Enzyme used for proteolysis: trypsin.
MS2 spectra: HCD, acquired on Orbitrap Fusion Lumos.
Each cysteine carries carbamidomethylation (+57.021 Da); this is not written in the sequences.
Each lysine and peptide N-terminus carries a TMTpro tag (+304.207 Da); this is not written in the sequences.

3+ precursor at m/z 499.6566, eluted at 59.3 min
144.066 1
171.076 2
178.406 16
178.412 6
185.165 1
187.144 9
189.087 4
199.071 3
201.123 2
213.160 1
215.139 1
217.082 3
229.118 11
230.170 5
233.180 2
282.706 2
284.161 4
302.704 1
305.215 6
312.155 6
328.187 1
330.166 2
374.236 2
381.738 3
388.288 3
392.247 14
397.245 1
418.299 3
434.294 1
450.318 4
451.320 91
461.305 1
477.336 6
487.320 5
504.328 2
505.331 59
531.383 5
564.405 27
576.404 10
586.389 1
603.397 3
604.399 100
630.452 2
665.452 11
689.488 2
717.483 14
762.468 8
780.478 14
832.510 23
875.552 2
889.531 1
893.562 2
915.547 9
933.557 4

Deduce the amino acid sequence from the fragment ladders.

Converting the precursor at m/z 499.6566 (3+) to neutral mass gives 1495.948 Da.

For the y series, read from the C-terminus and start from water plus a proton (19.018):
y1 451.320: +432.302 = K(+304.21)
y2 564.405: +113.085 = L/I
y3 665.452: +101.047 = T
y4 780.478: +115.026 = D
y5 893.562: +113.084 = L/I
Last y ion to MH+: 603.39 = residues left unassigned

b ions in order from the N-terminus, measured from a proton (1.007):
b1 392.247: +391.240 = S with the terminal +304.21
b2 505.331: +113.084 = L/I
b3 604.399: +99.068 = V
b4 717.483: +113.084 = L/I
b5 832.510: +115.027 = D
b6 933.557: +101.047 = T
Subtracting water and the last b ion from MH+: 545.39 = a gap (could be K(+304.21) + L/I, in either order)

The matched peptide is SLVIDTLK, calculated mass 1495.947 Da. Note that the steps do not separate L from I.

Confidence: 99%
Peak annotations:
- y1, 451.320
- y2, 564.405
- y2 2+, 282.706
- y3, 665.452
- y4, 780.478
- y5, 893.562
- b1, 392.247
- b2, 505.331
- b3, 604.399
- b4, 717.483
- b5, 832.510
- b6, 933.557
- y1-NH3, 434.294
- y4-H2O, 762.468
- y4-H2O 2+, 381.738
- y5-H2O, 875.552
- b2-H2O, 487.320
- b3-H2O, 586.389
- b6-H2O, 915.547
- a2, 477.336
- a3, 576.404
- a4, 689.488
- int(LV-CO), 185.165
- int(TL-CO), 187.144
- int(DT-CO), 189.087
- int(DT-H2O), 199.071
- int(ID-CO), 201.123
- int(LV), 213.160
- int(TL), 215.139
- int(DT), 217.082
- int(ID), 229.118
- int(IDT-H2O), 312.155
- int(VID), 328.187
- int(IDT), 330.166
- cleaved tag, 305.215